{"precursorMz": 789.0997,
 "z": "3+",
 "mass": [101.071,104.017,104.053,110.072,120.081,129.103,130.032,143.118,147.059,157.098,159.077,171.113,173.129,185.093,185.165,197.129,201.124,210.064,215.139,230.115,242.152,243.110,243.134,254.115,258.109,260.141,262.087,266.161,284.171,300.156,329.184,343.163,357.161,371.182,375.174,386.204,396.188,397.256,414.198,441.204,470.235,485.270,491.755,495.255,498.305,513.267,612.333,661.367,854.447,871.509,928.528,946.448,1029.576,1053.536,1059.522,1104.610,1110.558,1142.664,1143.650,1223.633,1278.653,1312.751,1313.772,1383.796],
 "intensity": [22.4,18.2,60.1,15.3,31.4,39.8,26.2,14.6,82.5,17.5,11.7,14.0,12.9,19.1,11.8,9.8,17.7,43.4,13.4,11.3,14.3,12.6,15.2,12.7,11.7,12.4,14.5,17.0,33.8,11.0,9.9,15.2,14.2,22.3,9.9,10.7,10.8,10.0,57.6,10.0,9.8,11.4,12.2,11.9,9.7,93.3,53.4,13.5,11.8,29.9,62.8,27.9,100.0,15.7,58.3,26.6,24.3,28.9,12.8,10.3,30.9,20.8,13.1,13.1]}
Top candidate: PSSAAVVGGQQAGLLTGPLYTIHK
Estimated confidence: confident
Runners-up: nothing close
Modifications: none
Formula: C106H173N29O32
Monoisotopic mass: 2364.2801 Da
Precursor error: -1.2 ppm
Intensity explained: 59%
Protein match: Putative cysteine ligase BshC (bshC, P55342)
Location: 82-105
Organism: Bacillus subtilis
Observed mass: 2364.277 Da
Termini: one end was not made by the enzyme
Fragment assignments:
m/z 101.071: immonium Q
m/z 110.072: immonium H
m/z 129.103: y1-H2O
m/z 143.118: int. AV-CO
m/z 157.098: a2
m/z 159.077: int. SA
m/z 171.113: int. AV
m/z 185.093: b2
m/z 197.129: int. LT-H2O
m/z 215.139: int. LT
m/z 230.115: int. SAA
m/z 242.152: int. AAV
m/z 243.110: int. GGQ
m/z 254.115: b3-H2O
m/z 266.161: y2-H2O
m/z 284.171: y2
m/z 329.184: int. SAAV
m/z 343.163: b4
m/z 386.204: a5
m/z 396.188: b5-H2O
m/z 397.256: y3
m/z 414.198: b5
m/z 485.270: a6
m/z 495.255: b6-H2O
m/z 498.305: y4
m/z 513.267: b6
m/z 612.333: b7
m/z 661.367: y5
m/z 854.447: b10
m/z 871.509: y7
m/z 928.528: y8
m/z 1029.576: y9
m/z 1053.536: b12
m/z 1110.558: b13
m/z 1142.664: y10
m/z 1223.633: b14
m/z 1312.751: y12
m/z 1383.796: y13

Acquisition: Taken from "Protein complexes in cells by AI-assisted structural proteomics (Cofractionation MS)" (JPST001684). Sample source (organism): Bacillus subtilis subsp. subtilis str. 168. Recorded for this sample: strain: 168. Peptides were produced with trypsin as the protease. Note that the instrument was Q Exactive.